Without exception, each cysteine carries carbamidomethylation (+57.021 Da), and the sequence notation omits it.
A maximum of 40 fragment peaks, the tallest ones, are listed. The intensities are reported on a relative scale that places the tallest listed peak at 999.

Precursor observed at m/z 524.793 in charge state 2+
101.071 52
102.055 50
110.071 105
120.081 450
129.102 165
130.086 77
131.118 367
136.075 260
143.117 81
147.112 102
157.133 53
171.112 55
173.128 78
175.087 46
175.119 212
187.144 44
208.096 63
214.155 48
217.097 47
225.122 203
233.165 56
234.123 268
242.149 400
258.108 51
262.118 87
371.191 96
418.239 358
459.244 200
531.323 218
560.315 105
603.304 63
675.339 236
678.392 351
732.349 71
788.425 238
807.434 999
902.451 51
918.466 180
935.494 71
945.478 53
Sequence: LQEFLGSVR
Est. probability: 0.99
Also possible: none in contention
PTMs: none; Chemical formula: C47H77N13O14; Intensity explained: 61%; Cleavages seen: 6 of 8; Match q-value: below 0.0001; Order not fixed by the main ion series: G6-V8
Ions assigned: y1 (175.119) | y4 (418.239) | y5 (531.323) | y6 (678.392) | y7 (807.434) | y8 (935.494) | b2 (242.149) | b3 (371.191) | y8-NH3 (918.466) | y8-H2O^2 (459.244) | b2-NH3 (225.122) | a2 (214.155) | internal LG-CO (143.117) | internal LG (171.112) | internal QE (258.108) | Imm-Q (101.071) | Imm-E (102.055) | Imm-F (120.081)

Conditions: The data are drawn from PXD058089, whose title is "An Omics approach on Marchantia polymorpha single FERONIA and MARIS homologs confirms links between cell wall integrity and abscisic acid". Organism of origin: Marchantia polymorpha. The sample: run type: fraction series; material: thallus with rhizoids; pooled conditions: Tak-1, Tak-2, Mpfer-1, Mpmri-1; extract: strong cation exchange fractionation; fraction: SCX fraction 8. Digested with trypsin. MS/MS on Q Exactive Plus, fragmentation by HCD.